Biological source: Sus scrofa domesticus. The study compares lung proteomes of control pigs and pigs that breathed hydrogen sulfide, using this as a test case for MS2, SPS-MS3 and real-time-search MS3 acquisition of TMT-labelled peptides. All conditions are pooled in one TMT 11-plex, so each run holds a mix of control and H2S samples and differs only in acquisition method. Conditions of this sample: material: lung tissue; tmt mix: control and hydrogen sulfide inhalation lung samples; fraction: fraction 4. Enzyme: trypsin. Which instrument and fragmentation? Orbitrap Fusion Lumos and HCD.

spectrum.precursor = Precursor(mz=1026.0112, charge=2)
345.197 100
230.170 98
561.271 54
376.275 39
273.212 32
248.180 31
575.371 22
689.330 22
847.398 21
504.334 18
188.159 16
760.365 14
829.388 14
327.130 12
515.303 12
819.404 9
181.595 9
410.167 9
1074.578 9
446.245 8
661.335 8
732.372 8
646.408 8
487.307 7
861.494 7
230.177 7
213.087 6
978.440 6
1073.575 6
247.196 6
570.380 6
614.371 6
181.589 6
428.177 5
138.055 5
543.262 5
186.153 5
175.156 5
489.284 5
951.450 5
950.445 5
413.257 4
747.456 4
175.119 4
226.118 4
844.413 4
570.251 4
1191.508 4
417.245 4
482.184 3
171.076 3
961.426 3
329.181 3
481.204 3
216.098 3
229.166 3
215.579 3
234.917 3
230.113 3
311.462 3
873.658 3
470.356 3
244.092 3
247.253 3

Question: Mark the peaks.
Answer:
- 376.275: y1 +K(+229.16)
- 504.334: y2 +Q
- 575.371: y3 +A
- 646.408: y4 +A
- 747.456: y5 +T
- 861.494: y6 +N
- 1073.575: y8 +PD
- 345.197: b1 +(+229.16)-N(+0.98)
- 446.245: b2 +T
- 561.271: b3 +D
- 689.330: b4 +Q
- 760.365: b5 +A
- 847.398: b6 +S
- 978.440: b7 +M
- 487.307: y2-17
- 543.262: b3-18
- 829.388: b6-18
- 661.335: a4
- 732.372: a5
- 819.404: a6
- 950.445: a7
- 213.087: internal PD
- 216.098: internal NT
- 244.092: internal DQ
- 327.130: internal PDN
- 428.177: internal PDNT
- 570.251: internal PDNTAA
- 230.170: tag ion
- 951.450: a7 M+1

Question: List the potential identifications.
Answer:
#1 (+229.16)-N(+0.98)TDQASMPDNTAAQK(+229.16) (confident)

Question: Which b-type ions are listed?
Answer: b1, b2, b3, b4, b5, b6 and b7.

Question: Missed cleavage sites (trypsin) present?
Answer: None present.